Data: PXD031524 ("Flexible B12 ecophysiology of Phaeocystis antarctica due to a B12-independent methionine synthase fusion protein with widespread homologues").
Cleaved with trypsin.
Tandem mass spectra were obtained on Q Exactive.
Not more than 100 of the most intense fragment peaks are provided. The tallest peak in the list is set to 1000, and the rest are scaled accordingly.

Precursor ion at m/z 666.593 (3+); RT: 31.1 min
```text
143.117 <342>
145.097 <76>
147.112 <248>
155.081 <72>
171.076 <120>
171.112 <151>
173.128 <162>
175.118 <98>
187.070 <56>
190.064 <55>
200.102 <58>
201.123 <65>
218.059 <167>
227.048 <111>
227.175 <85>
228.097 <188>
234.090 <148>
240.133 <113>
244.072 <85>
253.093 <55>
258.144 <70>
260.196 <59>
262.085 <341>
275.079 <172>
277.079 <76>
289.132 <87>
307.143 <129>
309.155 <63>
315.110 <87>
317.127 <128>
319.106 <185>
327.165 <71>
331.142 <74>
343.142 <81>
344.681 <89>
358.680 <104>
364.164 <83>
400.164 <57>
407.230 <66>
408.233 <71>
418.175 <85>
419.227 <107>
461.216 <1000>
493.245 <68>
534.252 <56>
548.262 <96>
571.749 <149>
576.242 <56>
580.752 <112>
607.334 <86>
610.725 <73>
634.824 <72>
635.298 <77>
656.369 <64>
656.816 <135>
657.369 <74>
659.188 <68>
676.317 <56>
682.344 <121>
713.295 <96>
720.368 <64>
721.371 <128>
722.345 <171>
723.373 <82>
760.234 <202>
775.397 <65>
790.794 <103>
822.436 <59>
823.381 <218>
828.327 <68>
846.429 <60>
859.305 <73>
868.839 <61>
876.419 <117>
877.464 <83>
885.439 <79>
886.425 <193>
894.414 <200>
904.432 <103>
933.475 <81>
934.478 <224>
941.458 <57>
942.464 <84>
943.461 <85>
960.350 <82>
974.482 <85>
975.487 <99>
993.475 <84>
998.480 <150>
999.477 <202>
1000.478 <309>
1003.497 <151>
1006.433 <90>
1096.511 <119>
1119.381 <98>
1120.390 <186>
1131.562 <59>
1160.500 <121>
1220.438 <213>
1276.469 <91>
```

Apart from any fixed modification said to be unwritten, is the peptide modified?
Yes. Mods: carbamidomethylation on C2, carbamidomethylation on C5, carbamidomethylation on C9 and carbamidomethylation on C16.

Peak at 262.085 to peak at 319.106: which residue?
The residue mass of glycine (G) is 57.021, which matches the gap of 57.021.

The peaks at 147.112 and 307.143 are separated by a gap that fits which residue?
Between the peaks lies a gap of 160.031, matching cysteine (C) with carbamidomethylation, for which the residue mass is 160.031.

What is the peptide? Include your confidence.
TC[Carbamidomethyl]GVC[Carbamidomethyl]TVTC[Carbamidomethyl]MDHDPGC[Carbamidomethyl]K [99%]

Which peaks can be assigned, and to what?
y1 147.112; y2 307.143; y3 364.164; y4 461.216; y5 576.242; y6 713.295; y7 828.327; y9 1119.381; y10 1220.438; y10++ 610.725; y13++ 790.794; y15++ 868.839; b2 262.085; b3 319.106; b4 418.175; y2-H2O 289.132; b2-H2O 244.072; b4-H2O 400.164; a2 234.090; internal PGC[Carbamidomethyl] 315.110; internal C[Carbamidomethyl]GV 317.127

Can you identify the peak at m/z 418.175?
The ion b4 accounts for m/z 418.175: the first 4 residues (TCGV), charge 1+.